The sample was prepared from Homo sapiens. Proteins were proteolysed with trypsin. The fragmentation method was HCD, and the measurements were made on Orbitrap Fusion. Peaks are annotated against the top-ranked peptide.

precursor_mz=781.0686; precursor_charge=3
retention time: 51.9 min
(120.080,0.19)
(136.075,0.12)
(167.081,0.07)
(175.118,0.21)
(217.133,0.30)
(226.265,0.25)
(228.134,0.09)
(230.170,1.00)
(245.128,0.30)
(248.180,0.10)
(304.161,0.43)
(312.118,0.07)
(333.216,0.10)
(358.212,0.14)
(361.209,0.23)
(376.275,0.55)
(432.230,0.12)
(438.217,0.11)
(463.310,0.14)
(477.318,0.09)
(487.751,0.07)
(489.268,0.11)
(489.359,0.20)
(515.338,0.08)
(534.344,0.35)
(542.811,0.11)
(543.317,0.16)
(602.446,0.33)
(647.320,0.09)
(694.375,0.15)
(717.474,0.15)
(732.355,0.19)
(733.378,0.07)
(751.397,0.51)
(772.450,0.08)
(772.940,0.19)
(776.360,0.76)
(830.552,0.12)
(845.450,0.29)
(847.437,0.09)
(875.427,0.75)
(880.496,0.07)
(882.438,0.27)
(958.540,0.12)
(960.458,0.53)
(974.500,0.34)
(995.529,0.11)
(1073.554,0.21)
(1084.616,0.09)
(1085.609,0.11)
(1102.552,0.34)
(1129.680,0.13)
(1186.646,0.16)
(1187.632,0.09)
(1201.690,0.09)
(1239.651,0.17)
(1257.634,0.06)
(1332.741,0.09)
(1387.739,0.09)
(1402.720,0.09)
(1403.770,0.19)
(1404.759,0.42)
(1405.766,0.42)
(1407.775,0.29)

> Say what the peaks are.
376.275 (y1) | 477.318 (y2) | 534.344 (y3) | 694.375 (y4) | 751.397 (y5) | 882.438 (y6) | 995.529 (y7) | 1239.651 (y9) | 647.320 (b4) | 776.360 (b5) | 875.427 (b6) | 974.500 (b7) | 1102.552 (b8) | 733.378 (y5-H2O) | 847.437 (a6) | 358.212 (PFL internal) | 120.080 (immonium F) | 230.170 (cleaved tag)

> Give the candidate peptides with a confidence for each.
(tmt)-ENSSEVVQPFLMGC(cam)GTK(tmt) (prob. 99%)

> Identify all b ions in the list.
b4, b5, b6, b7 and b8.

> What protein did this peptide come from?
Protein MON2 homolog (MON2, Q7Z3U7), residues 62 to 78.

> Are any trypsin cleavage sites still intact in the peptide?
None were missed.

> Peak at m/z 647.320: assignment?
Peak at m/z 647.320, assigned b4: the first 4 residues (ENSS), charge 1+.